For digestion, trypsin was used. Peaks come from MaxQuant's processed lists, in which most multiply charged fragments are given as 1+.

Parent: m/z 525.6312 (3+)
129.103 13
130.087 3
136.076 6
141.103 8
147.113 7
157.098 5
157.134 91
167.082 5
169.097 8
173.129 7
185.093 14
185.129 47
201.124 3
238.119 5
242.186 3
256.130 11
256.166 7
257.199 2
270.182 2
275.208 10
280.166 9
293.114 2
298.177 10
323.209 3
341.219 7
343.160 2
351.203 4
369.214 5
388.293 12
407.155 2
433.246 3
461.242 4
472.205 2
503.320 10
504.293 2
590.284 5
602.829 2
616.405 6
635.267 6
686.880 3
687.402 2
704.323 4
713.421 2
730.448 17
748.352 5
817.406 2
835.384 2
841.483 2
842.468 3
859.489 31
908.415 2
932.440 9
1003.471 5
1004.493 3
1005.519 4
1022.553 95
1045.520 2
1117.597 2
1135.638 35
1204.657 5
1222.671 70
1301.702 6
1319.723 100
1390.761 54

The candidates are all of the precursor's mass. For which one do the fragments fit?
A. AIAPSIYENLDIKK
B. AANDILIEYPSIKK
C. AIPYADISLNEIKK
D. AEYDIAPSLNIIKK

Option: A; peptide: AIAPSIYENLDIKK. Matching the b and y ions to the spectrum gives 14 for A, 3 for B, 5 for C and 3 for D.

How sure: confident, 99%
Matched peaks:
129.103,y1-H2O
130.087,y1-NH3
136.076,immonium Y
141.103,internal AP-CO
147.113,y1
157.098,internal PS-CO
157.134,a2
167.082,internal PS-H2O
169.097,internal AP
173.129,internal SI-CO
185.093,internal PS
185.129,b2
201.124,internal SI
238.119,internal APS-H2O
242.186,internal IK
256.130,internal APS
256.166,b3
257.199,y2-H2O
275.208,y2
280.166,internal PSI-H2O
293.114,internal YE
298.177,internal PSI
343.160,internal NLD
369.214,internal IAPS
388.293,y3
407.155,internal YEN
461.242,internal PSIY
472.205,internal ENLD
503.320,y4
590.284,internal PSIYE
602.829,y10-H2O^2
616.405,y5
686.880,y12-H2O^2
704.323,internal PSIYEN
713.421,y6-NH3
730.448,y6
841.483,y7-H2O
842.468,y7-NH3
859.489,y7
1005.519,y8-NH3
1022.553,y8
1135.638,y9
1204.657,y10-H2O
1222.671,y10
1301.702,y11-H2O
1319.723,y11
1390.761,y12